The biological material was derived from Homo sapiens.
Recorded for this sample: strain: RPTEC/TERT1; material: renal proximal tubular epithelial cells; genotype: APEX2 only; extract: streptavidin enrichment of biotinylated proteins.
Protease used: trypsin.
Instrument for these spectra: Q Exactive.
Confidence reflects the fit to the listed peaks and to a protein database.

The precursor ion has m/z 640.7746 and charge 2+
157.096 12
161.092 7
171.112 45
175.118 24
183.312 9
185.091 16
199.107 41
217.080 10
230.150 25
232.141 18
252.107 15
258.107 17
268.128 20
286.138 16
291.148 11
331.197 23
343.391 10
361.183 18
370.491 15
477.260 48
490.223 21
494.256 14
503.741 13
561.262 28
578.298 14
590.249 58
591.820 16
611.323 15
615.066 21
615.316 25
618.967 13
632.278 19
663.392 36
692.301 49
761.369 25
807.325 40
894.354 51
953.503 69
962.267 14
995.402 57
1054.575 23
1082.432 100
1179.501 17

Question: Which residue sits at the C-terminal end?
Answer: It is arginine (R).

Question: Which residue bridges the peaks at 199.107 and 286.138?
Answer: Taking the difference yields 87.031, in agreement with serine (S), residue mass 87.032.

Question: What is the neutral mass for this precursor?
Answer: The expression (m/z − 1.00728) × 2 evaluates to 1279.535 Da.

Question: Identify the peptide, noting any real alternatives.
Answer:
* TPSTSDMAEEGR - very strong

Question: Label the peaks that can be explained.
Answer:
1082.432: y10
590.249: y11²⁺
995.402: y9
894.354: y8
692.301: y6
171.112: a2
199.107: b2
807.325: y7
561.262: y5
175.118: y1
490.223: y4
268.128: b3-H2O
361.183: y3
232.141: y2
1179.501: y11
286.138: b3
185.091: internal PS
157.096: internal PS-CO

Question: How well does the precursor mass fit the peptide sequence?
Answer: m/z (calc) = 640.7748; error = -0.3 ppm.

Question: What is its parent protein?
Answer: Nck-associated protein 5-like (NCKAP5L, Q9HCH0), residues 1293 to 1304.

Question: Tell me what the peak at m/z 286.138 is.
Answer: m/z 286.138 is labelled b3, which refers to the first 3 residues (TPS), charge 1+.

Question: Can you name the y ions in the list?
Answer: y1, y2, y3, y4, y5, y6, y7, y8, y9, y10 and y11.